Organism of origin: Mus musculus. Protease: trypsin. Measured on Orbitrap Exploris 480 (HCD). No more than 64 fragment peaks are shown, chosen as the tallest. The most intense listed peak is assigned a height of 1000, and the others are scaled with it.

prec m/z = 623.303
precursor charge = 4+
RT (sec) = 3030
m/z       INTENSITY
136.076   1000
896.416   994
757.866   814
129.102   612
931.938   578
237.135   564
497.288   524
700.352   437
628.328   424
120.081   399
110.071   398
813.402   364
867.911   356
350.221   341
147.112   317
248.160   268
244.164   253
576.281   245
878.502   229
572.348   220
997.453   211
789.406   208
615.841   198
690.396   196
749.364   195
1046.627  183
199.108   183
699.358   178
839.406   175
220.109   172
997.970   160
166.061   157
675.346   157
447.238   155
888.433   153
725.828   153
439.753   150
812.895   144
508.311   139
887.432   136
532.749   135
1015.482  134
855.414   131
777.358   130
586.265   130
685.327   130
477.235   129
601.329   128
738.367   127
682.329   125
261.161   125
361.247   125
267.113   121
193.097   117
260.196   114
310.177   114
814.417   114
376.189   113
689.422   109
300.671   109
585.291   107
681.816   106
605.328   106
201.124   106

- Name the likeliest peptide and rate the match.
  VHLFMAGGYDDRIPENVEHYK
Conf.: firm, 99%

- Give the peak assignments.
  imm(Y)	136.076
y15++	896.416
y12++	757.866
y1-H2O	129.102
y16++	931.938
b2	237.135
b4	497.288
y11++	700.352
b5	628.328
imm(F)	120.081
imm(H)	110.071
b8	813.402
y14++	867.911
b3	350.221
y1	147.112
y4	576.281
y17++	997.453
y12-NH3++	749.364
b6	699.358
y13++	839.406
y5	675.346
y3	447.238
y8	1015.482
b13++	738.367
internal LF	261.161
y2	310.177
b12++	681.816

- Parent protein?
  Alpha-1,3/1,6-mannosyltransferase ALG2 (Alg2, Q9DBE8), residues 262 to 282.

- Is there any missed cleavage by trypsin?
  Missed sites: 1, after R12.